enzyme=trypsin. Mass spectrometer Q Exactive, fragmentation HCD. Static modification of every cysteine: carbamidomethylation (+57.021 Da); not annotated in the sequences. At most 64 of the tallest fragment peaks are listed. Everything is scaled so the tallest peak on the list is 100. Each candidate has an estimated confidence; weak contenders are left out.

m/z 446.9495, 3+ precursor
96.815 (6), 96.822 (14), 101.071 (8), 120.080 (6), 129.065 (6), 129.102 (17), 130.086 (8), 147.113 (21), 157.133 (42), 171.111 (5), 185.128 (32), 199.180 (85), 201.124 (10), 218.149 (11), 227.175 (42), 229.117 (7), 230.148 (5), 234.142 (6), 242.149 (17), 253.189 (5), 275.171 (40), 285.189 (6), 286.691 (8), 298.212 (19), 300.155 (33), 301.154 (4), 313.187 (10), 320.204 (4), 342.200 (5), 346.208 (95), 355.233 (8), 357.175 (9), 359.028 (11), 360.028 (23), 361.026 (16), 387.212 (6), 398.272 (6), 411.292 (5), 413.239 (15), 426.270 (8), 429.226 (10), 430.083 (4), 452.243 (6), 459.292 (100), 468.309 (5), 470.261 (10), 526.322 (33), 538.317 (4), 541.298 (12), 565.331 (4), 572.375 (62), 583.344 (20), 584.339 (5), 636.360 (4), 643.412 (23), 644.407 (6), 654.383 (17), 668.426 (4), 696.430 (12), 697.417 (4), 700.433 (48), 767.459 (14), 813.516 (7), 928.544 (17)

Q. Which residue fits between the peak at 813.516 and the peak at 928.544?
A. Taking the difference yields 115.028, in agreement with aspartate (D), residue mass 115.027.

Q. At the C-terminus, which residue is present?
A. K, lysine.

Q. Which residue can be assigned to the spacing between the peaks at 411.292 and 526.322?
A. The gap amounts to 115.030; the matching residue is aspartate (D) at residue mass 115.027.

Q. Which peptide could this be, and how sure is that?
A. LIALDLGALIAGAK [high]

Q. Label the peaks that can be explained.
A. {"147.113": "y1", "218.149": "y2", "275.171": "y3", "346.208": "y4", "459.292": "y5", "230.148": "y5(2+)", "572.375": "y6", "286.691": "y6(2+)", "643.412": "y7", "700.433": "y8", "813.516": "y9", "928.544": "y10", "227.175": "b2", "298.212": "b3", "411.292": "b4", "526.322": "b5", "696.430": "b7", "767.459": "b8", "129.102": "y1-H2O", "130.086": "y1-NH3", "201.124": "y2-NH3", "199.180": "a2", "101.071": "int(GA-CO)", "129.065": "int(GA)", "157.133": "int(IA-CO)", "171.111": "int(LG)", "185.128": "int(IA)", "229.117": "int(LD)", "242.149": "int(LGA)", "300.155": "int(ALD)", "313.187": "int(IAGA)", "342.200": "int(LDL)", "355.233": "int(LGAL)", "357.175": "int(DLGA)", "413.239": "int(IALD)"}

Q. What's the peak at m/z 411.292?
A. m/z: 411.292 | Ion: b4 | Description: the first 4 residues (LIAL), charge 1+

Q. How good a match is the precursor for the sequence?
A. Calculated m/z: 446.9500; error: -1.2 ppm.